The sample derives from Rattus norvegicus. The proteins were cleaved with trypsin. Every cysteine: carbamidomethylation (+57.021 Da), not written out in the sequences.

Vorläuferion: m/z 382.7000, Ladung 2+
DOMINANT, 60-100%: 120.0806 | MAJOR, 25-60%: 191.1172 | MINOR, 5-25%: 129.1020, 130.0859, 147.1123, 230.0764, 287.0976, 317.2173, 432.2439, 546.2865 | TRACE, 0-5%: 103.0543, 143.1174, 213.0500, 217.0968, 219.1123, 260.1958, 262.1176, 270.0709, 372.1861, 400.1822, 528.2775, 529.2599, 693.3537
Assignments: imm(F) at 120.08, a2 at 191.12, int. ND at 230.08, int. NDG at 287.10, y1 at 147.11, y3 at 317.22, y5 at 546.29, y1-H2O at 129.10, y1-NH3 at 130.09, y4 at 432.24, y6 at 693.35, y5-NH3 at 529.26, y2 at 260.20, b2 at 219.11, int. FN at 262.12, int. NDGL at 400.18, y5-H2O at 528.28
Peptide call: AFNDGLK - very strong, 99%
PTMs: none
Molecular formula: C34H53N9O11
Explained intensity: 95%
Bonds covered: 6 of 6
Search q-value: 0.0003
Termini: one end was not made by the enzyme
Order taken from the database: none